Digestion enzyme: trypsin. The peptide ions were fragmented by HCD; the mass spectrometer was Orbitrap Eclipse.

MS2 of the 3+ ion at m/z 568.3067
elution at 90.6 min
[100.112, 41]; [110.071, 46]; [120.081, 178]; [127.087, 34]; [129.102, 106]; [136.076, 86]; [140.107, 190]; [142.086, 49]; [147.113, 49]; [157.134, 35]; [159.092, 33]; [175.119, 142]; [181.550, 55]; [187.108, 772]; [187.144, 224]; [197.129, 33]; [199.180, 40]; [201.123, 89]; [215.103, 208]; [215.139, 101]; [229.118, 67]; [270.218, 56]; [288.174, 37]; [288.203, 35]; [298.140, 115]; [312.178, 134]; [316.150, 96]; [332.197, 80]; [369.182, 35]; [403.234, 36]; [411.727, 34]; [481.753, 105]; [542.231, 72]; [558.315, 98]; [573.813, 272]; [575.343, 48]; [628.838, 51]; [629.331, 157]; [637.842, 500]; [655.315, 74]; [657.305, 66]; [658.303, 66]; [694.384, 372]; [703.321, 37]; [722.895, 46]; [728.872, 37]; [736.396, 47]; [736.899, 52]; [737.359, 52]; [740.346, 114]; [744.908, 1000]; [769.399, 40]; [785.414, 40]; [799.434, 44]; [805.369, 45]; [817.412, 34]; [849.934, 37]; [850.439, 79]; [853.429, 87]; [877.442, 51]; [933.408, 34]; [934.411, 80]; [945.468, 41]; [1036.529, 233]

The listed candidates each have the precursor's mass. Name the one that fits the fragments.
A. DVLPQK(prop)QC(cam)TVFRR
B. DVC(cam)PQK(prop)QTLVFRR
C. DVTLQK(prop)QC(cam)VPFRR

C, namely DVTLQK(prop)QC(cam)VPFRR. b and y ions that find a matching peak: 3 for A, 3 for B and 10 for C.

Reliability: very likely, 90%
Ion assignments:
120.081  imm(F)
175.119  y1
187.108  a2
187.144  internal TL-CO
197.129  internal VP
201.123  internal VT
215.103  b2
215.139  internal TL
288.174  y4 2+
298.140  b3-H2O
316.150  b3
481.753  y7 2+
558.315  y4-NH3
573.813  y8 2+
575.343  y4
629.331  y9-NH3 2+
637.842  y9 2+
694.384  y10 2+
736.396  y11-NH3 2+
736.899  y11-NH3 2+ isotope
744.908  y11 2+
817.412  y6-NH3
945.468  y7-NH3